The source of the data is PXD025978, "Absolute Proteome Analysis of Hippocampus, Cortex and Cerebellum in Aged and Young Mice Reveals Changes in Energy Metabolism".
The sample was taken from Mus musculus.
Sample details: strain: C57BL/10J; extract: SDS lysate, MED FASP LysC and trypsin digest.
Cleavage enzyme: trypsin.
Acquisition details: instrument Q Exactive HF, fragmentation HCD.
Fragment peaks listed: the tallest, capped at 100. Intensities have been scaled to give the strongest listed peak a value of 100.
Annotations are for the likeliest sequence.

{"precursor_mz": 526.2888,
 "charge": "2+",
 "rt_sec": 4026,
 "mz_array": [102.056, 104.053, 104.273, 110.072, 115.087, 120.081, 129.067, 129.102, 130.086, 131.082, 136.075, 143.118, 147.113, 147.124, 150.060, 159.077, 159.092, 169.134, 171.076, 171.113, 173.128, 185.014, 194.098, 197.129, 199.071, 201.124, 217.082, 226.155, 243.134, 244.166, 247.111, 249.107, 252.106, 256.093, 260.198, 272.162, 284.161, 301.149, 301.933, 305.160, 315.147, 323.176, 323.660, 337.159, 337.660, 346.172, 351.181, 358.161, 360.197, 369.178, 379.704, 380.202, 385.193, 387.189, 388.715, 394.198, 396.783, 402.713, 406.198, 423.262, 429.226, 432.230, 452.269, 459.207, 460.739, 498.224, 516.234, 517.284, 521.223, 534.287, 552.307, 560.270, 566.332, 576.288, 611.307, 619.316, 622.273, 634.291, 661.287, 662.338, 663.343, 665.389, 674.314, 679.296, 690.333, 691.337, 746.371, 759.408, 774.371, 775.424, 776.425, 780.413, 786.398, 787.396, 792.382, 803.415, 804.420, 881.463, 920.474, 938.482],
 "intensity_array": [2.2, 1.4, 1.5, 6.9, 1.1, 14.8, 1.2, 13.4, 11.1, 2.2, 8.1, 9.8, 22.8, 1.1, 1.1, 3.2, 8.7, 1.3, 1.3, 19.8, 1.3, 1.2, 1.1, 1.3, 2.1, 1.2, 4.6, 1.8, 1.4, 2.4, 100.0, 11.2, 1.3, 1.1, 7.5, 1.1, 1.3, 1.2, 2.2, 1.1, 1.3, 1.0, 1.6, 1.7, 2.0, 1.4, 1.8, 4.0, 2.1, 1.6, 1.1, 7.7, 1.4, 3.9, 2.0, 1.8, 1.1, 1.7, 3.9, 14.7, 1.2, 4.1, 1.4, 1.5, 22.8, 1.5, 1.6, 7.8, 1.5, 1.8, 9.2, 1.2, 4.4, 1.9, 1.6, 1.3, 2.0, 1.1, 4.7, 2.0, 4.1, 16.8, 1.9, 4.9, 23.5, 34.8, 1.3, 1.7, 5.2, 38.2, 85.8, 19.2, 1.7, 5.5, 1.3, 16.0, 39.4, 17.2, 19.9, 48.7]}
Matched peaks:
147.113 → y1
260.198 → y2
423.262 → y3
552.307 → y4
665.389 → y5
780.413 → y6
881.463 → y7
938.482 → y8
171.113 → b2
272.162 → b3
387.189 → b4
792.382 → b7
129.102 → y1-H2O
130.086 → y1-NH3
534.287 → y4-H2O
432.230 → y7-H2O^2
920.474 → y8-H2O
460.739 → y8-H2O^2
369.178 → b4-H2O
611.307 → b6-H2O
774.371 → b7-H2O
143.118 → a2
244.166 → a3
517.284 → p-H2O^2
358.161 → internal DLE
406.198 → internal LEY
459.207 → internal TDLE
521.223 → internal DLEY
102.056 → immonium E
136.075 → immonium Y
Proposed peptide: LGTDLEYLK (firm)
Modified residues: none | Chemical formula: C48H78N10O16 | Precursor error: +3.2 ppm | Intensity explained: 38% | Bonds covered: 8 of 8 | Taxon: Mus musculus | Residues the ladder does not order: none